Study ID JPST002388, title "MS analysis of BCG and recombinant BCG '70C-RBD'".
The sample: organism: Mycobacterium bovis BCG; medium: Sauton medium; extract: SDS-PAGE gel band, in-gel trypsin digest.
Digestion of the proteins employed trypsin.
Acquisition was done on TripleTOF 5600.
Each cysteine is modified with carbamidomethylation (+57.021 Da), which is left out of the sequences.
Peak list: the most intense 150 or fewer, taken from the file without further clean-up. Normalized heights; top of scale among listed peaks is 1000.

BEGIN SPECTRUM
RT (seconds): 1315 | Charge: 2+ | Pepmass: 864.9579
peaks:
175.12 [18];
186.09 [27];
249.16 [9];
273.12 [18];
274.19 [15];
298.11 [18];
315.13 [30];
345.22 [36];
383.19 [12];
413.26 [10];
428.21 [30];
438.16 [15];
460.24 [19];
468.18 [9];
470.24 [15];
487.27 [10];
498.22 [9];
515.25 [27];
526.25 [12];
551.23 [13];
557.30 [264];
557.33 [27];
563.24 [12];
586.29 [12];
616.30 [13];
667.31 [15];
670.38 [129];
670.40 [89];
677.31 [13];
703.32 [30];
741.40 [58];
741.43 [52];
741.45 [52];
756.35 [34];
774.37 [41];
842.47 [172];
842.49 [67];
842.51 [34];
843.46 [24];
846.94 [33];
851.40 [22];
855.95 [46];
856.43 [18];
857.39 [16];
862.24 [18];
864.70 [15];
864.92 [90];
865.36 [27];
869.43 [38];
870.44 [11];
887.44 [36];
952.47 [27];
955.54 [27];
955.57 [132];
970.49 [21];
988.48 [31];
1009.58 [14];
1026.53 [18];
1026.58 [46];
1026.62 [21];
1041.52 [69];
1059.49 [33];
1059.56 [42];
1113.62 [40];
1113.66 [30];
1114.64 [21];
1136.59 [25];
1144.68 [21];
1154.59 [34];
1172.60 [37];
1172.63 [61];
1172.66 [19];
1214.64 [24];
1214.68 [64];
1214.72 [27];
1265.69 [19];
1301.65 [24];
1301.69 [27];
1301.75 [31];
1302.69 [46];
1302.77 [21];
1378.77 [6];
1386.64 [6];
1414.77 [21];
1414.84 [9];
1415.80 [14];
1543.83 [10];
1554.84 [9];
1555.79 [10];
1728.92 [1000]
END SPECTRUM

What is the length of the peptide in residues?
17 residues.

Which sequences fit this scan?
#1 GQELSTSALTALPDAVR (confident)

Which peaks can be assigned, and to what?
175.12 is y1, 186.09 is b2, 274.19 is y2, 298.11 is b3-NH3, 315.13 is b3, 345.22 is y3, 383.19 is int PDAV, 428.21 is b4, 460.24 is y4, 498.22 is b5-NH3, 515.25 is b5, 557.30 is y5, 557.33 is y11^2+, 616.30 is b6, 670.38 is y6, 703.32 is b7, 741.43 is y7, 756.35 is b8-H2O, 774.37 is b8, 842.47 is y8, 843.46 is y8 13C, 855.95 is precursor-H2O^2+, 856.43 is precursor-NH3^2+, 869.43 is b9-H2O, 870.44 is b9-H2O 13C, 887.44 is b9, 955.57 is y9, 970.49 is b10-H2O, 988.48 is b10, 1009.58 is y10-NH3, 1026.58 is y10, 1041.52 is b11-H2O, 1059.56 is b11, 1113.62 is y11, 1154.59 is b12-H2O, 1172.63 is b12, 1214.68 is y12, 1301.69 is y13, 1414.77 is y14, 1543.83 is y15, 1554.84 is b16, 1728.92 is precursor

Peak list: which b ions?
b2, b3, b4, b5, b6, b7, b8, b9, b10, b11, b12 and b16.

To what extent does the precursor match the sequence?
The error is -2.4 ppm, given a calculated m/z of 864.9600.

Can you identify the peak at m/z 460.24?
That's y4 at m/z 460.24, in other words the last 4 residues (DAVR), charge 1+.